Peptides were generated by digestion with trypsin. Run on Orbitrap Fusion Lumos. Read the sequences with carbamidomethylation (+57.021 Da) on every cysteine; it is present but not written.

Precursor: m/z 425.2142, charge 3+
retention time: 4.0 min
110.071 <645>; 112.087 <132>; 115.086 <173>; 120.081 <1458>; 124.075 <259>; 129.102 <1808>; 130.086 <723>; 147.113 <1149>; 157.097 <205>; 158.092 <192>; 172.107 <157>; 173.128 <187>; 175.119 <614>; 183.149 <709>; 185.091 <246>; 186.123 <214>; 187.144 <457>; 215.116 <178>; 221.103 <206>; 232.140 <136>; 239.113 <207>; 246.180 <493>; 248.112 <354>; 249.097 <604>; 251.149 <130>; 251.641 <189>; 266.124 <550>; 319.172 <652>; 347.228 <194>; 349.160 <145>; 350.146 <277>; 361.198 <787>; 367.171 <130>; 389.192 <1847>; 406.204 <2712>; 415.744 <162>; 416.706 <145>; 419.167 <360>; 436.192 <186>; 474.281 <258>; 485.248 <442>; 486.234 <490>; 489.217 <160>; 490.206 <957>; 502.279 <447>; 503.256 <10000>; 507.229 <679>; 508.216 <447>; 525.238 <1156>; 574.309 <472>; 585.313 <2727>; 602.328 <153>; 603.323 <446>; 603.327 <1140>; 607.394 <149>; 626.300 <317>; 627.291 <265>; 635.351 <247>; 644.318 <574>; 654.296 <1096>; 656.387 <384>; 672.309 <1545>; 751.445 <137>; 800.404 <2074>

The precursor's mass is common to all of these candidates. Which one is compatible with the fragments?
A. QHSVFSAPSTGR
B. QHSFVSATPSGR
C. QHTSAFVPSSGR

C fits best.

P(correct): 99%
Annotated peaks: {"y5": 503.256, "y4": 406.204, "b6": 672.309, "imm(F)": 120.081, "b5": 525.238, "b6-H2O": 654.296, "b5-H2O": 507.229, "y3": 319.172, "imm(H)": 110.071, "y1": 175.119, "b2-NH3": 249.097, "a6": 644.318, "b2": 266.124, "y5-NH3": 486.234, "b5-NH3": 508.216, "y5-H2O": 485.248, "b2-H2O": 248.112, "b3-NH3": 350.146, "int. PS": 185.091, "int. HT": 239.113, "int. HT-H2O": 221.103, "int. PS-CO": 157.097, "y1-NH3": 158.092, "b4-H2O": 436.192, "y2-NH3": 215.116, "y6": 602.328, "b3-H2O": 349.160, "y2": 232.140, "imm(R-NH3)": 112.087, "b3": 367.171}